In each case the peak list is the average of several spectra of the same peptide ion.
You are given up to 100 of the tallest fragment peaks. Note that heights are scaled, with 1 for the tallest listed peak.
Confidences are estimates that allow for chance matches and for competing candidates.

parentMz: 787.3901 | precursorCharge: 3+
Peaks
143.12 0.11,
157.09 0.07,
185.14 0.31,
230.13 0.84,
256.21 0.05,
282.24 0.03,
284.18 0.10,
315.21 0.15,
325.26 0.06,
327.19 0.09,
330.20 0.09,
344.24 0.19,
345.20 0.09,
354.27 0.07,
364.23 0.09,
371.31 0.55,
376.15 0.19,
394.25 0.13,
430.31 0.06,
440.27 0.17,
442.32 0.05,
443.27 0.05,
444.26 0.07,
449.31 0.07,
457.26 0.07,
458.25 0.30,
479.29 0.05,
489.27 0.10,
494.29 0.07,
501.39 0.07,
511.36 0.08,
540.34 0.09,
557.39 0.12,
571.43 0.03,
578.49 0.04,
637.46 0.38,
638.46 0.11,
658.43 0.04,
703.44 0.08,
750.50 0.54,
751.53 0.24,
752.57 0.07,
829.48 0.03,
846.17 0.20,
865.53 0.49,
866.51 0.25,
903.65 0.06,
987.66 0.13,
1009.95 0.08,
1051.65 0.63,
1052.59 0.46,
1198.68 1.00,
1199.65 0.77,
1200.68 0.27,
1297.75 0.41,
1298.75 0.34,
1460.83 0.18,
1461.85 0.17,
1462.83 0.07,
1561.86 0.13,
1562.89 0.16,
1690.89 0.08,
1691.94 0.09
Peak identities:
  371.31 y3+
  637.46 y5+
  750.50 y6+
  865.53 y7+
  1051.65 y8+
  1198.68 y9+
  1297.75 y10+
  1460.83 y11+
  1561.86 y12+
  1690.89 y13+
  846.17 y13++
  230.13 b3+
  458.25 b5+
  557.39 b6+
  157.09 y1-H2O+
  256.21 y2-H2O+
  354.27 y3-NH3+
  325.26 b4-H2O+
  440.27 b5-H2O+
  540.34 b6-NH3+
  315.21 a4+
  430.31 a5+
  638.46 y5+ 13C
  751.53 y6+ 13C
  866.51 y7+ 13C
  1052.59 y8+ 13C
  1199.65 y9+ 13C
  1298.75 y10+ 13C
  1461.85 y11+ 13C
  1562.89 y12+ 13C
  1691.94 y13+ 13C
What it could be:
1. DGGLDVIETYVFWDIHEPVR, very high, 99%
Mods: none
Calculated mass: 2359.1485 Da
Backbone bonds with an ion: 13 of 19

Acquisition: The sample under study is from Zea mays. The peptide ions were fragmented by HCD. The fragment scans are low resolution (about ±0.5 m/z).